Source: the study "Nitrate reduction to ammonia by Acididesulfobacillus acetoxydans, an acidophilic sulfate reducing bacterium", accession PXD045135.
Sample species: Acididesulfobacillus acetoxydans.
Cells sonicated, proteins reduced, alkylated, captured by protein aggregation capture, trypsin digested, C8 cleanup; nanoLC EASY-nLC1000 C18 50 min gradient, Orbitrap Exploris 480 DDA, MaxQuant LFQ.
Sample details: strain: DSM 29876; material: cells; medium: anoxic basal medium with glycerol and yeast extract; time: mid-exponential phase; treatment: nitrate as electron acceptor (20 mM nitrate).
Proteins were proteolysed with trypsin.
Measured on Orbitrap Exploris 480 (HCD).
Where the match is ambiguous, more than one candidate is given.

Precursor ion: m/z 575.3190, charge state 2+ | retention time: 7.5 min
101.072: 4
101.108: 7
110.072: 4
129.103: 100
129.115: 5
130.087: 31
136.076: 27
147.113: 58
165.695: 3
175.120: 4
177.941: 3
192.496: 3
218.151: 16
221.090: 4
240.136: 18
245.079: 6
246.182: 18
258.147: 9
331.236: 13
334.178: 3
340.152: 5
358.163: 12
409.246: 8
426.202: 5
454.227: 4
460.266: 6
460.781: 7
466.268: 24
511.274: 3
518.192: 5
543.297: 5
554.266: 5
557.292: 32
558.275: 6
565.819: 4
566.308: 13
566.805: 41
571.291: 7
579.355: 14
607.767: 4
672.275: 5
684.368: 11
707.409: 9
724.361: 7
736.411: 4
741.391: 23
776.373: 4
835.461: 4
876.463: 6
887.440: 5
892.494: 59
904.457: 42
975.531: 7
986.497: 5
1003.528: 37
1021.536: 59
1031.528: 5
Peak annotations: y(1)+ = 147.113, y(2)+ = 246.182, y(3)+ = 409.246, y(4)+ = 466.268, y(5)+ = 579.355, y(6)+ = 707.409, y(7)+ = 835.461, y(8)+ = 892.494, y(9)+ = 1021.536, y(9)++ = 511.274, b(2)+ = 258.147, b(5)+ = 571.291, b(6)+ = 684.368, b(7)+ = 741.391, b(8)+ = 904.457, b(9)+ = 1003.528, y(1)-H2O+ = 129.103, y(1)-NH3+ = 130.087, b(2)-H2O+ = 240.136, b(4)-NH3+ = 426.202, b(5)-NH3+ = 554.266, b(6)-NH3++ = 334.178, b(7)-NH3+ = 724.361, b(8)-NH3+ = 887.440, b(9)-NH3+ = 986.497, a(1)+ = 101.108, a(8)+ = 876.463, a(9)+ = 975.531, precursor-H2O++ = 566.308, precursor-NH3++ = 566.805, immonium Q = 101.072, immonium Y = 136.076
ID: KEGQQIGYVK [0.99]
Monoisotopic mass: 1148.6190 Da; Precursor error: +3.9 ppm; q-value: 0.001; Source protein: PRC-barrel domain protein (DEACI_0527, A0A8S0VVP1); Species: Acididesulfobacillus acetoxydans; Observed mass: 1148.623 Da; Termini: one end was not made by the enzyme; Stretches of unproven order: none